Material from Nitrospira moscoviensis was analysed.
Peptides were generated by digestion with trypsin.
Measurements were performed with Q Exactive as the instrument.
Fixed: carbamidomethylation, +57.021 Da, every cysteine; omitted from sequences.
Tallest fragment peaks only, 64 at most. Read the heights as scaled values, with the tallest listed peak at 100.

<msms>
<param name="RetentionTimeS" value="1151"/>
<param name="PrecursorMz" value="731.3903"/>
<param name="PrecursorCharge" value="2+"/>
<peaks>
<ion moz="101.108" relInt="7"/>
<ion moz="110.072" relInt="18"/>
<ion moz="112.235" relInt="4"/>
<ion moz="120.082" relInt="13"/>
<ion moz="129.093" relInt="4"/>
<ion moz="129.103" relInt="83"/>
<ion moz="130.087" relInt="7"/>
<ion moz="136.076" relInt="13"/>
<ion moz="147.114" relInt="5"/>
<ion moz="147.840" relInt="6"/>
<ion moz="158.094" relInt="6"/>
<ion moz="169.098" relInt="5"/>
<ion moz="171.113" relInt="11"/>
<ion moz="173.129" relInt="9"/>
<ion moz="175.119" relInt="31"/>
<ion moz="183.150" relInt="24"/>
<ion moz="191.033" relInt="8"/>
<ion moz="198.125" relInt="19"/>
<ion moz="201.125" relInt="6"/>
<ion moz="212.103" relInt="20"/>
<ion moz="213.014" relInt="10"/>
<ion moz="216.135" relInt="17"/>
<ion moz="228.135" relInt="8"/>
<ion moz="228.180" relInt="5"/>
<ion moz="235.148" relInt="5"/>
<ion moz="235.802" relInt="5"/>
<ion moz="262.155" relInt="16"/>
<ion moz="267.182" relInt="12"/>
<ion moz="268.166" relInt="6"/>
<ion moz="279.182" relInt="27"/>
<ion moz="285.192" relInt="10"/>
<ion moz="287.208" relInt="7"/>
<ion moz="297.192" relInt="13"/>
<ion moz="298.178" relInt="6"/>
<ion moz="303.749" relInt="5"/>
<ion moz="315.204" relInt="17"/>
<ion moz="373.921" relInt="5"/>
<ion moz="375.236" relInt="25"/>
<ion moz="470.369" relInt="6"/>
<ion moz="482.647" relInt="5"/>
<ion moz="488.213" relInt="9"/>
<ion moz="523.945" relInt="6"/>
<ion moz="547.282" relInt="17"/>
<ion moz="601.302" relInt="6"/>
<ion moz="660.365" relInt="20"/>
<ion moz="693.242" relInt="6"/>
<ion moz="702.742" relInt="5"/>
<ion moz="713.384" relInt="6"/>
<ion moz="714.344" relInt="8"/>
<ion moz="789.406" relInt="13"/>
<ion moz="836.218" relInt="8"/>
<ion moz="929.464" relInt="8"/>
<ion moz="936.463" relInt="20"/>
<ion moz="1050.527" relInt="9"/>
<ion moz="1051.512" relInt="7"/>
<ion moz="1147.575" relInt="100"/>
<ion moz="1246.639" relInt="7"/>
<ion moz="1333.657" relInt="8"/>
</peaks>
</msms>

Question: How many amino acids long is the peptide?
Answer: Residue count: 13.

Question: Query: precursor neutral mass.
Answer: M = (m/z − 1.00728) × 2 = 1460.766 Da.

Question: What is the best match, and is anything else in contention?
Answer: KSVPNFEIGDTVR, 99%

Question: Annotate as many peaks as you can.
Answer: a1 = 101.108 | Imm-F = 120.082 | y1-NH3 = 158.094 | internal-IG = 171.113 | internal-TV-CO = 173.129 | y1 = 175.119 | b2-H2O = 198.125 | internal-TV = 201.125 | internal-PN = 212.103 | b2 = 216.135 | a3 = 287.208 | b3-H2O = 297.192 | b3-NH3 = 298.178 | b3 = 315.204 | y3 = 375.236 | internal-PNFE = 488.213 | y5 = 547.282 | y6 = 660.365 | y7 = 789.406 | y8 = 936.463 | y9 = 1050.527 | y10 = 1147.575 | y11 = 1246.639 | y12 = 1333.657

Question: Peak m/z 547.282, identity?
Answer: The ion observed at m/z 547.282 is y5. It represents the last 5 residues (GDTVR), charge 1+.

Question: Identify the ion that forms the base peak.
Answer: For m/z 1147.575, the assignment is y10: the last 10 residues (PNFEIGDTVR), charge 1+.

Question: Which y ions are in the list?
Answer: y1, y3, y5, y6, y7, y8, y9, y10, y11 and y12.

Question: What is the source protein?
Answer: Large ribosomal subunit protein bL19 (rplS, A0A0K2GG95), residues 14 to 26.